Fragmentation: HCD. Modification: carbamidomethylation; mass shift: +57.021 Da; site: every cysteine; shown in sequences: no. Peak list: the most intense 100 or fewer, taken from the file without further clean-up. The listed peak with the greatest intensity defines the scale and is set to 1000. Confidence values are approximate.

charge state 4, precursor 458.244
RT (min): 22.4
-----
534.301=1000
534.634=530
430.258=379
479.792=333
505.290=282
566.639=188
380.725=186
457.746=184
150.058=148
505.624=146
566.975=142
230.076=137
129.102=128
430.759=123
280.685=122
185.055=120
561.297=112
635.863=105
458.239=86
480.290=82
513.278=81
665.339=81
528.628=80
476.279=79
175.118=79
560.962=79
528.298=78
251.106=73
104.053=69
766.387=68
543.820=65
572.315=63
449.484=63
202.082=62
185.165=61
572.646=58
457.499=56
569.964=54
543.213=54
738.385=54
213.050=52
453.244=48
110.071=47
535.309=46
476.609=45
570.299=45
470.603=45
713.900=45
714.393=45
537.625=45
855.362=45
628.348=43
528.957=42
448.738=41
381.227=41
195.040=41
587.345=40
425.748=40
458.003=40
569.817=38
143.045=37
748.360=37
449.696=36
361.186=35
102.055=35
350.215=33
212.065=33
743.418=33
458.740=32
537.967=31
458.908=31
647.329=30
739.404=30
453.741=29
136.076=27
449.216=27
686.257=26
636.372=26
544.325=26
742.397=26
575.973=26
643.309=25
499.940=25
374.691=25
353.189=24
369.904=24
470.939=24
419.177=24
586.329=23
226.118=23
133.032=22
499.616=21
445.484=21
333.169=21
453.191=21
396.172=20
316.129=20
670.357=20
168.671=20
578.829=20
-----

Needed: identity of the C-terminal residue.
R, that is, arginine.

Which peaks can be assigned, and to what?
mz,ion
175.118,y1 +R
280.685,y4^2 +TRK
380.725,y6^2 +AE
430.258,y7^2 +V
479.792,y8^2 +V
543.820,y9^2 +Q
635.863,y11^2 +PS
476.279,y12^3 +R
505.290,y13^3 +S
534.301,y14^3 +S
572.315,y15^3 +N
230.076,b2 +DN
743.418,y6-17
578.829,y10-17^2
212.065,b2-18
213.050,b2-17
543.213,b5-17
855.362,b8-17
202.082,a2
458.239,int. AETR
102.055,E immonium
381.227,y6^2 13C
430.759,y7^2 13C
476.609,y12^3 13C
480.290,y8^2 13C
505.624,y13^3 13C
534.634,y14^3 13C
544.325,y9^2 13C
572.646,y15^3 13C

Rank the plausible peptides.
DNSSRPSQVVAETRKR (0.99)